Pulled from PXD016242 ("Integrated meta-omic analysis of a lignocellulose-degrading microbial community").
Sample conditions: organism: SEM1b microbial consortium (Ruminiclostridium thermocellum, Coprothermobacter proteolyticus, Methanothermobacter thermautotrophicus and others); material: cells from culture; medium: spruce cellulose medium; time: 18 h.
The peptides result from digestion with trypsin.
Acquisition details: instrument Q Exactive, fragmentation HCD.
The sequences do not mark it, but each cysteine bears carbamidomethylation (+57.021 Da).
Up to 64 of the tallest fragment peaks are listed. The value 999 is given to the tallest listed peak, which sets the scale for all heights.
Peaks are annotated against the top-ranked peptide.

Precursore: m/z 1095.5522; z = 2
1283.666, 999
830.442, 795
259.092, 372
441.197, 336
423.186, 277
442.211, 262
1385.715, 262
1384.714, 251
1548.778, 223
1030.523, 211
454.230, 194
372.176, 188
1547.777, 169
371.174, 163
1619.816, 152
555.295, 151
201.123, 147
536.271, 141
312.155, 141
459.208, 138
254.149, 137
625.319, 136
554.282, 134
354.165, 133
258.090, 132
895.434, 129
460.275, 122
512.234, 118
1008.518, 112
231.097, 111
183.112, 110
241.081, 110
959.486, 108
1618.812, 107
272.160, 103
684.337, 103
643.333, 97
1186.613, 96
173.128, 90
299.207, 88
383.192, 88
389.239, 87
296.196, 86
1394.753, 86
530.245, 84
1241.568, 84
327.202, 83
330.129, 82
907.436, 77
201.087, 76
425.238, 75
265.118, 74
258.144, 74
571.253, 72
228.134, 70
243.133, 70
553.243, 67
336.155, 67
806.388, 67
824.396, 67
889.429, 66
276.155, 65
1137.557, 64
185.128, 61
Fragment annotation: {"173.128": "int. LS-CO", "183.112": "int. LS-H2O", "185.128": "int. LA", "201.087": "int. AE", "201.123": "int. LS", "228.134": "int. GVA", "231.097": "a_2", "241.081": "b_2-H2O", "243.133": "int. EL", "254.149": "int. PGV", "258.090": "int. PC", "258.144": "y_2-H2O", "259.092": "b_2", "265.118": "int. YT", "272.160": "int. SLA", "276.155": "y_2", "336.155": "int. AYT", "354.165": "b_3-H2O", "371.174": "int. PCL", "372.176": "b_3", "389.239": "y_3", "441.197": "b_4-H2O", "442.211": "int. PCLA", "454.230": "int. PGVAE", "459.208": "b_4", "460.275": "y_4", "554.282": "b_5-H2O", "555.295": "int. PCLAI", "625.319": "b_6-H2O", "643.333": "b_6", "684.337": "int. PCLAIQ(deam)", "806.388": "b_7", "830.442": "y_7", "889.429": "b_8-H2O", "907.436": "b_8", "959.486": "y_8", "1030.523": "y_9", "1186.613": "y_11", "1283.666": "y_12", "1384.714": "y_13", "1385.715": "y_13 isotope", "1547.777": "y_14", "1548.778": "y_14 isotope", "1618.812": "y_15", "1619.816": "y_15 isotope"}
Candidates:
* EELSLAYTPGVAEPCLAIQ(deam)K | 99%
PTMs: deamidation on Q19; Elemental formula: C97H156N22O33S; Error: -1.3 ppm; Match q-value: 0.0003; Organism: Acetivibrio thermocellus; Observed mass: 2189.090 Da; Residues whose order the peaks leave open: G10-V11, P14-L16, Q19-K20